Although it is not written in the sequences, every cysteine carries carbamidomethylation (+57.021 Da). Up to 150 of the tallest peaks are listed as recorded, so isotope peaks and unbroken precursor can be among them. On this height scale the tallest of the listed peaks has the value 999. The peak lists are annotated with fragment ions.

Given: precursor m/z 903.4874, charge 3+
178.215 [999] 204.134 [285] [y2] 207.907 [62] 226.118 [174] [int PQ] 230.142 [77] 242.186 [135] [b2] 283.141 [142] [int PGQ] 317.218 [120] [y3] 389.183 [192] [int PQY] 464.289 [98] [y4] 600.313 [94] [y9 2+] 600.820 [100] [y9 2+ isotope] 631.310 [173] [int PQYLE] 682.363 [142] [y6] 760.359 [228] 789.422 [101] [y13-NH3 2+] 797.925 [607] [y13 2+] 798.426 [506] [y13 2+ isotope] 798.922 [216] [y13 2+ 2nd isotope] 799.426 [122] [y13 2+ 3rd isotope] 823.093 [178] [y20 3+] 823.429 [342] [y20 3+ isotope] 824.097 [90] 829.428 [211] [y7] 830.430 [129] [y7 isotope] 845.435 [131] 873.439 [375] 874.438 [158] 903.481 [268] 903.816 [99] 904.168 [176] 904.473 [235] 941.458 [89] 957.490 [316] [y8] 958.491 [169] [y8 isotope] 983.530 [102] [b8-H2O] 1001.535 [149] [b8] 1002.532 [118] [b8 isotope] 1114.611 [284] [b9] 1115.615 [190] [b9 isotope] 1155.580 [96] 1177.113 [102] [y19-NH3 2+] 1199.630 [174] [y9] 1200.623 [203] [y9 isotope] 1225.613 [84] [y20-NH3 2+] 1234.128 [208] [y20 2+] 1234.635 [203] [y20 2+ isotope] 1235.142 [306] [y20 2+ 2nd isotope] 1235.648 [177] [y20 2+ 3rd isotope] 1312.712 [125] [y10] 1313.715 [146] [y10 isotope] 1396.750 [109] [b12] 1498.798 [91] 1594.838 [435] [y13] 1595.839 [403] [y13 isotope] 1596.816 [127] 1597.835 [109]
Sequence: LKPQYLEELPGQLK(gg)QFSMFLGK (confidence 0.99)
Mods: a diglycine remnant of ubiquitin on K14
Formula: C126H198N30O34S
Calculated mass: 2707.4407 Da
Share of listed intensity explained: 70%
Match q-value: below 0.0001
Protein: Glutathione S-transferase Mu 3 (GSTM3, P21266)
Species: Homo sapiens
Measured neutral mass: 2707.440 Da

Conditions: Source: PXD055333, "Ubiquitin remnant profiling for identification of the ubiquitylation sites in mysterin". Sample origin: Homo sapiens. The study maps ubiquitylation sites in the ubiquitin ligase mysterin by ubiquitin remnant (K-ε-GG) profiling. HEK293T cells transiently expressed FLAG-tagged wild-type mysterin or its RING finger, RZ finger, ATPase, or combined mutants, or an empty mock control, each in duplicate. HEK293T lysates trypsin-digested; K-ε-GG ubiquitin remnant peptides enriched (PTMScan kit); EASY-nLC 1200 C18 120-min gradient; Orbitrap Fusion Lumos DDA, HCD 30%. Experimental condition: strain: HEK293T; material: cells; genotype: mysterin RING finger mutant (H4014N) overexpression; extract: K-ε-GG ubiquitin remnant peptide enrichment. The proteins underwent trypsin digestion. Fragmentation was carried out by HCD, with Orbitrap Fusion Lumos as the instrument.